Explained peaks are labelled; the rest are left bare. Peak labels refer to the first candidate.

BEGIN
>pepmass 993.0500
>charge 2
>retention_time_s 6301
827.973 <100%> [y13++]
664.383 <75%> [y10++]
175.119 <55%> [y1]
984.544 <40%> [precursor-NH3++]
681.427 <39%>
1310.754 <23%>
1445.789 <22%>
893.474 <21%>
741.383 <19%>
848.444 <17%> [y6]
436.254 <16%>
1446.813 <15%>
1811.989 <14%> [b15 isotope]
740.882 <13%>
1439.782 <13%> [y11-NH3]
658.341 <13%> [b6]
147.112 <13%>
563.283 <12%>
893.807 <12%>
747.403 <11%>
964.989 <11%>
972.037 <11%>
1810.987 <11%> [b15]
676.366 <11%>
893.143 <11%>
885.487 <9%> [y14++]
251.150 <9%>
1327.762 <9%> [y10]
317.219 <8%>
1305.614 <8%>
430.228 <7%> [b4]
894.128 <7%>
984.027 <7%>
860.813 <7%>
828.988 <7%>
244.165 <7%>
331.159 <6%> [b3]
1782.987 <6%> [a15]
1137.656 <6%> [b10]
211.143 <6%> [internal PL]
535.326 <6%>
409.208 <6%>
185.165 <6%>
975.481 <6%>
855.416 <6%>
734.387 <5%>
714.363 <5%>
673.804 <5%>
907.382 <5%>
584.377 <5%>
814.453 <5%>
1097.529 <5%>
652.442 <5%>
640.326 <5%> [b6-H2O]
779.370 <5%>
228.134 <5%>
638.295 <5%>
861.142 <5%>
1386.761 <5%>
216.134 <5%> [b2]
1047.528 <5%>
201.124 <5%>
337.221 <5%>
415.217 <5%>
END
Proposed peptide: SKDVVEPLLRPQWYVR 90%
Modifications: none
Share of listed intensity explained: 48%
Observed mass: 1984.085 Da

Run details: Organisms in this study: Homo sapiens and Mus musculus. The proteins had been digested by trypsin. Spectrometer: Q Exactive.